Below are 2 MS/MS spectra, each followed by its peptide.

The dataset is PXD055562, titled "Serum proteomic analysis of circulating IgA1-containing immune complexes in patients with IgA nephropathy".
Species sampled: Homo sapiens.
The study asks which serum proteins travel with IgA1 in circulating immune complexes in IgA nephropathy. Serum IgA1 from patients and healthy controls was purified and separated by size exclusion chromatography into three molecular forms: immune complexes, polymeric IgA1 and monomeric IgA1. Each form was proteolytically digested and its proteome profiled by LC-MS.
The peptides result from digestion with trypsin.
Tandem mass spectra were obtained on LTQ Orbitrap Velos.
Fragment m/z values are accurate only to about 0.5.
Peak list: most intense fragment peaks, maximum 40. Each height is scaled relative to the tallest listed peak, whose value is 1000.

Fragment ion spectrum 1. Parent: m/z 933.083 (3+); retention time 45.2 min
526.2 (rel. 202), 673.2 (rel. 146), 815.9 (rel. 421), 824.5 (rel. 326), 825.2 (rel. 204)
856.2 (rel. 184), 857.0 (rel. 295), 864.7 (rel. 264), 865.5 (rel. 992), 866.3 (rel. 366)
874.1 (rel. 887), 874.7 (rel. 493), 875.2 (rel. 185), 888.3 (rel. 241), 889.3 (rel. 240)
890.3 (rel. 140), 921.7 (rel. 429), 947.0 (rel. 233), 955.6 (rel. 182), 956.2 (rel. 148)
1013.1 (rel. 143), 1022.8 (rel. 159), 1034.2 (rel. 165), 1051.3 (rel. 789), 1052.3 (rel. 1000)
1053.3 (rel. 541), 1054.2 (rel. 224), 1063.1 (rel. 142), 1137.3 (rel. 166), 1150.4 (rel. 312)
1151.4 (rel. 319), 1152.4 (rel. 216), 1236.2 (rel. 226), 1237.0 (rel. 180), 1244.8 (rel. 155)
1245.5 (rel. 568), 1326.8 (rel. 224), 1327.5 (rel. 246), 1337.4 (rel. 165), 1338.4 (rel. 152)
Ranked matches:
1) SHSTQTLTCNSDGEWVYNTFCIYK: 90%
Monoisotopic mass: 2796.2160 Da
Bond coverage: 7 of 23
Protein: C4b-binding protein alpha chain (C4BPA, P04003)
Protein positions: 88-111
Stretches of unproven order: S1-T8, C9-W15, N18-T19, C21-I22, Y23-K24
Assigned peaks: y4 (526.2), y5 (673.2), b15 2+ (824.5), b8 (856.2), b16-H2O 2+ (864.7), b16 2+ (874.1), y7 (888.3), b17 2+ (955.6), y8-NH3 (1034.2), y8 (1051.3), b19 2+ (1063.1), y9 (1150.4), b22 2+ (1244.8)

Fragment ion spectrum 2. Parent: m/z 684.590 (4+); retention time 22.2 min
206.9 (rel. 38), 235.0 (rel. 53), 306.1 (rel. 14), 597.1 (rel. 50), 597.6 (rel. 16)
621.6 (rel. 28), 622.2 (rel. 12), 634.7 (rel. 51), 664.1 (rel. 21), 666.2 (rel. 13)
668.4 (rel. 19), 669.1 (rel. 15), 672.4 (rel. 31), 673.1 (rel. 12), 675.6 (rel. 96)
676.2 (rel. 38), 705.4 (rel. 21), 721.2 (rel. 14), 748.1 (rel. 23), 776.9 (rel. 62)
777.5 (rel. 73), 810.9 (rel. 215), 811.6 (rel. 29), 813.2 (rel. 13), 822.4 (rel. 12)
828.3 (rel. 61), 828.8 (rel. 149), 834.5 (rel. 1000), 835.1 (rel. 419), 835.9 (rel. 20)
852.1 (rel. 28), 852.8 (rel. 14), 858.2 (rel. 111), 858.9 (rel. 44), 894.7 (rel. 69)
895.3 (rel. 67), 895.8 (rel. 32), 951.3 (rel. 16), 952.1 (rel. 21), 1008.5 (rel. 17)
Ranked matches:
1) YAATSQVLLPSKDVM[Oxidation]QGTDEHVVCK: 90%
Monoisotopic mass: 2734.3306 Da
Bond coverage: 5 of 24
Protein: Immunoglobulin heavy constant mu (IGHM, P01871)
Protein positions: 65-89
Stretches of unproven order: Y1-A2, A3-S5, V7-L8, P10-K25
Assigned peaks: b2 (235.0), y16 3+ (597.1), y17 3+ (634.7), y19 3+ (705.4), y20 3+ (748.1), b15 2+ or y22 3+ (810.9), y23-H2O 3+ or y23-NH3 3+ (828.8), b8 (834.5)